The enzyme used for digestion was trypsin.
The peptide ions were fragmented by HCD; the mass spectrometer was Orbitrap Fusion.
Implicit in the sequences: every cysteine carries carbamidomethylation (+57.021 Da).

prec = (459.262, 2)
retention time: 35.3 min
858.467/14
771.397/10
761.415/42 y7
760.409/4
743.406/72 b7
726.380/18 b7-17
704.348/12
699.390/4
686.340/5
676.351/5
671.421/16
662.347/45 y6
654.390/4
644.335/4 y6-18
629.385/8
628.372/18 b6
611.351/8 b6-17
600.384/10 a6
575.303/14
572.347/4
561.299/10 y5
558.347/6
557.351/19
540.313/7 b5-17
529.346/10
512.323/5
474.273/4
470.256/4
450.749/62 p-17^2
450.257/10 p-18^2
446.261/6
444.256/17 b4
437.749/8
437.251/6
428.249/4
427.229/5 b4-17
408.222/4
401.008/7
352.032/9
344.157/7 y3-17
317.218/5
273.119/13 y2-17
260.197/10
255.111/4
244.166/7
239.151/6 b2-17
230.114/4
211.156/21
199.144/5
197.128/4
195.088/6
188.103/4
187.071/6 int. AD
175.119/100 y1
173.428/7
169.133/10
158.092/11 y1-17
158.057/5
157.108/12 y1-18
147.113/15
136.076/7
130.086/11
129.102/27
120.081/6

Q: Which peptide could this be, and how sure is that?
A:
  RVTSIADR - 99%
Further peaks fit a co-eluting peptide: NTEEEGLK (2+, m/z 460.22): 147.113 = y1, 260.197 = y2, 317.218 = y3, 446.261 = y4, 575.303 = y5, 704.348 = y6